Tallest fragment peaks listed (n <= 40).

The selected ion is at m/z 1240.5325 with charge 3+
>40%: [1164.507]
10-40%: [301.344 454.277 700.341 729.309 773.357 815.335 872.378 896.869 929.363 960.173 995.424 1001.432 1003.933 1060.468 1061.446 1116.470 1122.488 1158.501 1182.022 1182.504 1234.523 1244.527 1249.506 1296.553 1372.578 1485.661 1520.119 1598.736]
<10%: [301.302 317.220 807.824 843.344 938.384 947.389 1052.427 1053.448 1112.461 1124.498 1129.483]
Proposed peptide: [Acetyl]-ADPRQEFDTMEDHAGDYTLLQDQEGDMDHGLK
Certainty: high
Elemental formula: C155H231N43O60S2; Calculated monoisotopic mass: 3718.5788 Da; Intensity explained: 56%; Cleavages seen: 14 of 31; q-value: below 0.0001; Protein match: Microtubule-associated protein tau (Mapt, P10637); Taxon: Mus musculus; Residues the ladder does not order: A1-D2, P3-D8, T9-H13, G15-D16, Y17-T18, Q23-E24, G25-D26, M27-D28, G30-K32
Ions assigned:
317.220	y3+
454.277	y4+
700.341	y6+
773.357	internal-PRQEFD
807.824	b13++
843.344	b14++
872.378	y8+
929.363	b16++
1001.432	b8+
1052.427	b18-H2O++
1061.446	b18++
1112.461	y10-NH3+
1129.483	y10+
1164.507	y30+++
1234.523	parent-H2O+++
1244.527	y11+
1372.578	y12+
1485.661	y13+
1598.736	y14+

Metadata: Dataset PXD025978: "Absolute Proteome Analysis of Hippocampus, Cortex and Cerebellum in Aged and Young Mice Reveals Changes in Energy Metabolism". Sample organism: Mus musculus. The sample: strain: C57BL/10J; extract: SDS lysate, MED FASP LysC and trypsin digest. Protease: trypsin. The mass spectrometer used was Q Exactive HF, with HCD as the fragmentation method.